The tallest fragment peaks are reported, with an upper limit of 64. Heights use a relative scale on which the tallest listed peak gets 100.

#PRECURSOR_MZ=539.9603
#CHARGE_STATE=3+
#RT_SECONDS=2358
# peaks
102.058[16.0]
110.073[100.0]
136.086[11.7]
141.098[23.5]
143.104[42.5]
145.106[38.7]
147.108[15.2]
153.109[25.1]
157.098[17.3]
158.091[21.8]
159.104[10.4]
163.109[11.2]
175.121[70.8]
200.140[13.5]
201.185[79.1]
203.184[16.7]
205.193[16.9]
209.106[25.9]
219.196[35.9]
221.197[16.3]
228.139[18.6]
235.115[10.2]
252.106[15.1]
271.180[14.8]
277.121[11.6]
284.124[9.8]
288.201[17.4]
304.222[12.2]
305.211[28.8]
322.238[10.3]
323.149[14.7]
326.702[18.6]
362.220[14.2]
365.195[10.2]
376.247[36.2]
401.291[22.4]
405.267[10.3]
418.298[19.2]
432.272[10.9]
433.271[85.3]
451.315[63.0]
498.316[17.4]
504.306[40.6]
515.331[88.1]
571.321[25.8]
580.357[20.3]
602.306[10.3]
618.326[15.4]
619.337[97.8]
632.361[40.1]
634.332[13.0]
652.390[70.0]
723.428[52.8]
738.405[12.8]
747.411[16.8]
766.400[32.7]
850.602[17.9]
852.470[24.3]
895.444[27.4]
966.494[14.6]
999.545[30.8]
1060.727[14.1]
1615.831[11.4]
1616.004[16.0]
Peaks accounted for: 175.121: y1 | 288.201: y2 | 401.291: y3 | 515.331: y4 | 652.390: y5 | 326.702: y5²⁺ | 723.428: y6 | 362.220: y6²⁺ | 852.470: y7 | 999.545: y8 | 433.271: b1 | 504.306: b2 | 619.337: b3 | 766.400: b4 | 895.444: b5 | 966.494: b6 | 158.091: y1-NH3 | 271.180: y2-NH3 | 602.306: b3-NH3 | 738.405: a4 | 209.106: internal AH | 277.121: internal FE | 323.149: internal AHN | 365.195: internal HNI | 110.073: immonium H | 305.211: cleaved tag
Top hit: [+304.2054]-QADFEAHNILR, 99%
PTMs: an iTRAQ 8-plex tag on the N-terminus | Chemical formula: C64[13C]7H112N21[15N]O21 | Precursor error: +0.8 ppm | Cleavages seen: 10 of 10 | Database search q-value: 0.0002 | Source protein: GMP synthase [glutamine-hydrolyzing] (GMPS, P49915) | Position in protein: 590-600 | Organism: Homo sapiens | Residues whose order the peaks leave open: none

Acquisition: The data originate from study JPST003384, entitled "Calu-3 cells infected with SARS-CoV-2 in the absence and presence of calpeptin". Species sampled: Homo sapiens. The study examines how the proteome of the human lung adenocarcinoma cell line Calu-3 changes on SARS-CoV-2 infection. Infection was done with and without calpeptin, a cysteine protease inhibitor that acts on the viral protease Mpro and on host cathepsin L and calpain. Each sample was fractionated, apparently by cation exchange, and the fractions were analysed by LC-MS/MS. Sample conditions: strain: Calu-3; material: cells. Proteolysis: trypsin. Acquired on TripleTOF 5600.